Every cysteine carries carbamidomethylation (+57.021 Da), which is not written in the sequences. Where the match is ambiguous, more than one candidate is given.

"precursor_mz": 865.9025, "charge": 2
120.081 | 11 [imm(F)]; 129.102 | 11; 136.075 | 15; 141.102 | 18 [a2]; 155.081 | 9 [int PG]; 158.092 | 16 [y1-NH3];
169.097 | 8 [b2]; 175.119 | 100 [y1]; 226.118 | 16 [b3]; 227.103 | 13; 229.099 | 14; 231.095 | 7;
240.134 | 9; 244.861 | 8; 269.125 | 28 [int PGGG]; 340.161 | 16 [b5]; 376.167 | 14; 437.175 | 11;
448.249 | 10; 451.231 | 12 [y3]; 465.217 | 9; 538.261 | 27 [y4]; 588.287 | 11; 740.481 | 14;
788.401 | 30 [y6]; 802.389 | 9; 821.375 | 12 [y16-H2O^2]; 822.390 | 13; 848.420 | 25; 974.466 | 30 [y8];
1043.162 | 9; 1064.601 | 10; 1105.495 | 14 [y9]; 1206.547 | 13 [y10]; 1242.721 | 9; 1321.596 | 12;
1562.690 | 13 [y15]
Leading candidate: APGGGANTMGEHLSFER (confident, 99%)
Modified residues: none
Theoretical neutral mass: 1729.7842 Da
Error: +3.6 ppm
Matched intensity: 62%
Backbone bonds with an ion: 10 of 16
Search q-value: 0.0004
Organism: Chlamydomonas reinhardtii
Measured neutral mass: 1729.790 Da
Stretches of unproven order: A1-P2, A6-N7, G10-E11, H12-L13, F15-E16

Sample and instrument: In terms of species, the sample is from Chlamydomonas reinhardtii. Recorded for this sample: strain: M32; genotype: wild type; material: isolated cilia. Digestion of the proteins employed trypsin. Tandem mass spectra were obtained on Q Exactive HF by means of HCD fragmentation.